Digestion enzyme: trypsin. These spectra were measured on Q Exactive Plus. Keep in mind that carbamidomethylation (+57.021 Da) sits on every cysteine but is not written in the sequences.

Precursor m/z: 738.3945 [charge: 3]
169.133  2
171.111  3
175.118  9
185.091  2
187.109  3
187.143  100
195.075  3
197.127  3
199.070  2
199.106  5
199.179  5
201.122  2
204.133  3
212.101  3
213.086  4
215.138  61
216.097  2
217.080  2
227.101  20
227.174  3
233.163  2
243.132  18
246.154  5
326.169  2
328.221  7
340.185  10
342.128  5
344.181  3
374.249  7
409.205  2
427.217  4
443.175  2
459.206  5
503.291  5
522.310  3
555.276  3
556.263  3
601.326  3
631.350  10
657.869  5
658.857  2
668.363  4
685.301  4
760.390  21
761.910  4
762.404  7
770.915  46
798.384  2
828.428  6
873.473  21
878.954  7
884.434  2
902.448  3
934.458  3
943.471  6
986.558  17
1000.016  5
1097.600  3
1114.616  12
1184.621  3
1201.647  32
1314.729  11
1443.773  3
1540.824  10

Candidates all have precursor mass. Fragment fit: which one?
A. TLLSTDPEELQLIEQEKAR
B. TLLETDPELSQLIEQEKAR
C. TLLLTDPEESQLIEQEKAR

TLLETDPELSQLIEQEKAR (B). Matched b and y ions per candidate: 13 for A, 22 for B and 15 for C.

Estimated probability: 99%
Matched peaks: 175.118 -> y_1 | 185.091 -> internal-DP-CO | 187.143 -> a_2 | 197.127 -> b_2-H2O | 199.070 -> internal-TD-H2O | 199.106 -> internal-PE-CO | 199.179 -> internal-LL-CO | 201.122 -> internal-LS | 213.086 -> internal-DP | 215.138 -> b_2 | 216.097 -> internal-SQ | 217.080 -> internal-TD | 227.101 -> internal-PE | 227.174 -> internal-LL | 243.132 -> internal-LE | 246.154 -> y_2 | 326.169 -> internal-LET-H2O | 328.221 -> b_3 | 340.185 -> internal-PEL | 342.128 -> internal-DPE | 344.181 -> internal-LET | 374.249 -> y_3 | 427.217 -> internal-PELS | 443.175 -> internal-ETDP | 459.206 -> internal-LETD | 503.291 -> y_4 | 555.276 -> internal-PELSQ | 601.326 -> y_10++ | 631.350 -> y_5 | 657.869 -> y_11++ | 760.390 -> y_6 | 761.910 -> y_13-H2O++ | 762.404 -> y_13-NH3++ | 770.915 -> y_13++ | 828.428 -> y_14++ | 873.473 -> y_7 | 878.954 -> y_15++ | 943.471 -> y_16++ | 986.558 -> y_8 | 1000.016 -> y_17++ | 1114.616 -> y_9 | 1184.621 -> y_10-NH3 | 1201.647 -> y_10 | 1314.729 -> y_11 | 1443.773 -> y_12 | 1540.824 -> y_13